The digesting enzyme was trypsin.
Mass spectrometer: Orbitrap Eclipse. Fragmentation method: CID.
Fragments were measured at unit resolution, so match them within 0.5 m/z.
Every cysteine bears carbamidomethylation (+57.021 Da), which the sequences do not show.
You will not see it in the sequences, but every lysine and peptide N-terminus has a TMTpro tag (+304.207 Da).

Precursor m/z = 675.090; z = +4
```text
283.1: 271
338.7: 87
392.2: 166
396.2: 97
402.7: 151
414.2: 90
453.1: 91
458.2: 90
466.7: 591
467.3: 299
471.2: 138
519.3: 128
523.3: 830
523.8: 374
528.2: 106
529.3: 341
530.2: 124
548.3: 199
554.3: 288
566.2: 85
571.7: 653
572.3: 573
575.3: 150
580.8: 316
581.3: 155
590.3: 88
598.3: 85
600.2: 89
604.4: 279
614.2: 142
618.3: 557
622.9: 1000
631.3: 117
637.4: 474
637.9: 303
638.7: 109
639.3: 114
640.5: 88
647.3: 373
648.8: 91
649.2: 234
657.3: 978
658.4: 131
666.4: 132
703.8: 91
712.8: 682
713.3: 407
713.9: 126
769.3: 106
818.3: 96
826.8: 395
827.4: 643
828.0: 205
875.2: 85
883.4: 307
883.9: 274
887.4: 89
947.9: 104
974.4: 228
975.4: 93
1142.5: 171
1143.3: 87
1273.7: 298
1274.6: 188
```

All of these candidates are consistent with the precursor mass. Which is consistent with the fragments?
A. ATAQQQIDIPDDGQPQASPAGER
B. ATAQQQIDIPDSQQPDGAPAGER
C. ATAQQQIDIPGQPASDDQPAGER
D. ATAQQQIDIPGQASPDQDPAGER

The answer is ATAQQQIDIPGQPASDDQPAGER, option C. b and y ions with a match: 8 for A, 10 for B, 14 for C and 11 for D.

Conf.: 99%
Fragment annotation: 657.3 [y6], 523.3 [y10++ or b7++], 712.8 [y14++], 571.7 [y11++], 826.8 [y16++ or b13++], 529.3 [y5], 883.4 [y17++], 1273.7 [b9], 974.4 [y9], 548.3 [b3], 1274.6 [b9 13C], 1142.5 [y11], 530.2 [y5 13C], 639.3 [y6-H2O], 769.3 [y15++ or b12-H2O++], 947.9 [y18++], 975.4 [y9 13C], 414.2 [y4-H2O], 887.4 [y8], 1143.3 [y11 13C]